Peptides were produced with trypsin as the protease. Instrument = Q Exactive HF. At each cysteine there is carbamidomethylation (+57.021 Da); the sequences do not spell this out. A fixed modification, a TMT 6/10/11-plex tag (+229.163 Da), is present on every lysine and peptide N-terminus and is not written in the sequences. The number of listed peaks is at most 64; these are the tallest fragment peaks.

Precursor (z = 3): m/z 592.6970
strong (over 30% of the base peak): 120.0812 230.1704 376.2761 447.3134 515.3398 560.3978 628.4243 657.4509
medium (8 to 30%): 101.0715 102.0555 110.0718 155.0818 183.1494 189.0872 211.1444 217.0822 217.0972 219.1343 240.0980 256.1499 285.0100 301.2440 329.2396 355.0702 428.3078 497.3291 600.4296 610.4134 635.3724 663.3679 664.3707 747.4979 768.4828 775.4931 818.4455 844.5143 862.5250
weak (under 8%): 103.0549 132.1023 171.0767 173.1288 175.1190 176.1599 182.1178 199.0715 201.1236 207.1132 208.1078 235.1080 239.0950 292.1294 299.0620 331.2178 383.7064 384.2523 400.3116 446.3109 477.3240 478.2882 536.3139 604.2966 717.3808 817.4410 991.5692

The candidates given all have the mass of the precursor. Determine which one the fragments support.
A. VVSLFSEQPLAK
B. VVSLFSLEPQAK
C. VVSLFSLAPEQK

Answer: A (VVSLFSEQPLAK).

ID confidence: 99%
Annotated peaks: imm F at 120.0812, y(2) at 447.3134, b(4) at 628.4243, b(3) at 515.3398, y(4) at 657.4509, intact tag at 230.1704, y(1) at 376.2761, y(3) at 560.3978, b(2) at 428.3078, b(1) at 329.2396, b(5) at 775.4931, b(4)-H2O at 610.4134, internal PL-CO at 183.1494, b(6)-H2O at 844.5143, b(3)-H2O at 497.3291, a(4) at 600.4296, imm E at 102.0555, internal SE at 217.0822, b(6) at 862.5250, a(1) at 301.2440, internal SE-CO at 189.0872, imm Q at 101.0715, y(5)-NH3 at 768.4828, internal PL at 211.1444, a(5) at 747.4979, internal FS-H2O at 217.0972, internal SE-H2O at 199.0715, internal SL-CO at 173.1288, b(7) at 991.5692, internal FS at 235.1080, internal SL at 201.1236, a(2) at 400.3116, internal FS-CO at 207.1132